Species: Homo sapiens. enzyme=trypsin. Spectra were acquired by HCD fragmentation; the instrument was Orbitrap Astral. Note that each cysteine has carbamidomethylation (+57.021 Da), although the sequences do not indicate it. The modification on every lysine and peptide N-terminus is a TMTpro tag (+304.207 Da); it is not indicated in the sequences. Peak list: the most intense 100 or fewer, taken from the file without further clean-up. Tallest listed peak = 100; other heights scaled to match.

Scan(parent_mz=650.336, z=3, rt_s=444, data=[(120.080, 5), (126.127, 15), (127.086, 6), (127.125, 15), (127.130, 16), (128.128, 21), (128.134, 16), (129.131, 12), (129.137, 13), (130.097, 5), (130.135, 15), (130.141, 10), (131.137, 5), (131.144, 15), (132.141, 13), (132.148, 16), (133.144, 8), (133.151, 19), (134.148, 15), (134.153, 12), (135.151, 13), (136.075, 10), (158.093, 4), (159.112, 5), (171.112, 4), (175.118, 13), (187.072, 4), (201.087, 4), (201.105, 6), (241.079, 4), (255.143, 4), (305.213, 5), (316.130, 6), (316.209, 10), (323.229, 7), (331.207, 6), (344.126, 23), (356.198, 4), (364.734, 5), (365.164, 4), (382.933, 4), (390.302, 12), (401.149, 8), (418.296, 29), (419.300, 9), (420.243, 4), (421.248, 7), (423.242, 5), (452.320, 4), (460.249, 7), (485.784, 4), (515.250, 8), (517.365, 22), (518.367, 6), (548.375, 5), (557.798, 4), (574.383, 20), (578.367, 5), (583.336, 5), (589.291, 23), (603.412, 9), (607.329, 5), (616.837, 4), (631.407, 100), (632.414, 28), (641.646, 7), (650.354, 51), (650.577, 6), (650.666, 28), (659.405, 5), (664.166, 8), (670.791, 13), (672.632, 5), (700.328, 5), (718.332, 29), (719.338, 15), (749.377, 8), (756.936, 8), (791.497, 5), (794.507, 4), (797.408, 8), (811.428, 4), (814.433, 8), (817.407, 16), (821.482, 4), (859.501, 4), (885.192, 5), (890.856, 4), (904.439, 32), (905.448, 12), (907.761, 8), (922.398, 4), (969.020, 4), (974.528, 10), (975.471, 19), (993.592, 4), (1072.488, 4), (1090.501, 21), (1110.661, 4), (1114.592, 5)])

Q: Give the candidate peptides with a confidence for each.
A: LVGGPMDASVEEEGVR
Assignment confidence: high

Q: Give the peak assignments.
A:
- 631.407: b4
- 904.439: y8
- 418.296: b1
- 718.332: y6
- 632.414: b4 isotope
- 589.291: y5
- 344.126: internal-PMD
- 517.365: b2
- 1090.501: y10
- 128.128: reporter ion
- 574.383: b3
- 133.151: reporter ion
- 975.471: y9
- 127.130: reporter ion
- 132.148: reporter ion
- 817.407: y7
- 128.134: reporter ion
- 127.125: reporter ion
- 126.127: reporter ion
- 719.338: y6 isotope
- 130.135: reporter ion
- 131.144: reporter ion
- 134.148: reporter ion
- 129.137: reporter ion
- 175.118: y1
- 132.141: reporter ion
- 135.151: reporter ion
- 390.302: a1
- 905.448: y8 isotope
- 134.153: reporter ion
- 129.131: reporter ion
- 130.141: reporter ion
- 974.528: b7
- 419.300: b1 isotope
- 603.412: a4
- 133.144: reporter ion
- 401.149: internal-GPMD
- 460.249: y4
- 331.207: y3
- 518.367: b2 isotope
- 131.137: reporter ion
- 700.328: y6-H2O
- 305.213: intact tag
- 1114.592: b9-H2O
- 187.072: internal-DA
- 1072.488: y10-H2O
- 859.501: b6
- 158.093: y1-NH3